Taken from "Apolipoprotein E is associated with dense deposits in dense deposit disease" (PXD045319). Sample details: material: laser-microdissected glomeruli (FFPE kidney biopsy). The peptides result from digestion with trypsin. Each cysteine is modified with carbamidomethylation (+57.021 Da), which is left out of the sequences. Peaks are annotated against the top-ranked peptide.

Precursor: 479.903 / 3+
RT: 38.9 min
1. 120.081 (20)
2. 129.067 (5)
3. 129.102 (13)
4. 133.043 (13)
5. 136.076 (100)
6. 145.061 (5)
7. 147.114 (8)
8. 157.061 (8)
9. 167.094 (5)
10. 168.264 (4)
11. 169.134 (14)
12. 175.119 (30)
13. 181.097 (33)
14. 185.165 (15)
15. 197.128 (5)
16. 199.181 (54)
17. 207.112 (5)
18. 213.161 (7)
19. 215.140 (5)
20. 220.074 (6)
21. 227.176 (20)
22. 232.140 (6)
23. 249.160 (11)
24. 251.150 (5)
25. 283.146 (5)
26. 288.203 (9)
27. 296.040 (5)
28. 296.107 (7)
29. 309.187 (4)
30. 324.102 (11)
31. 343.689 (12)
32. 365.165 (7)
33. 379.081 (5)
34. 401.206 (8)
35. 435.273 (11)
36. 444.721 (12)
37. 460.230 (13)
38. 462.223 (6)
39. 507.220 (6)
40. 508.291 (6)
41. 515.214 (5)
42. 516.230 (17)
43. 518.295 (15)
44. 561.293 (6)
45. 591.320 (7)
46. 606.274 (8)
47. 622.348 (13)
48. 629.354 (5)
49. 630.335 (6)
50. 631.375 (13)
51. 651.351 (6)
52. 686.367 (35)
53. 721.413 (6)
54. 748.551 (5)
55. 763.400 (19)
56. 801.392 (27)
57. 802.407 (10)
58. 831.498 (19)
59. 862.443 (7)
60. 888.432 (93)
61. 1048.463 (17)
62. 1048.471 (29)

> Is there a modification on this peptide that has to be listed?
Yes, this peptide carries deamidation on N6.

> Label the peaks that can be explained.
120.081 [immonium F] | 133.043 [immonium C(cam)] | 136.076 [immonium Y] | 175.119 [y(1)] | 199.181 [a(2)] | 227.176 [b(2)] | 288.203 [y(2)] | 296.107 [internal-YC-CO] | 324.102 [internal-YC] | 343.689 [y(6)++] | 401.206 [y(7)++] | 435.273 [y(3)] | 444.721 [y(8)++] | 516.230 [y(9)-NH3++] | 606.274 [y(10)++] | 629.354 [y(5)] | 686.367 [y(6)] | 801.392 [y(7)] | 888.432 [y(8)] | 1048.463 [y(9)]

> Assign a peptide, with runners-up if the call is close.
LLYCSN(deam)GGHFLR (0.99)

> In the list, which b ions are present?
b2.

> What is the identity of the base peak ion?
The ion at m/z 136.076 is immonium Y, corresponding to the immonium ion of tyrosine.

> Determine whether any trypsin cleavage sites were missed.
Missed sites: 0.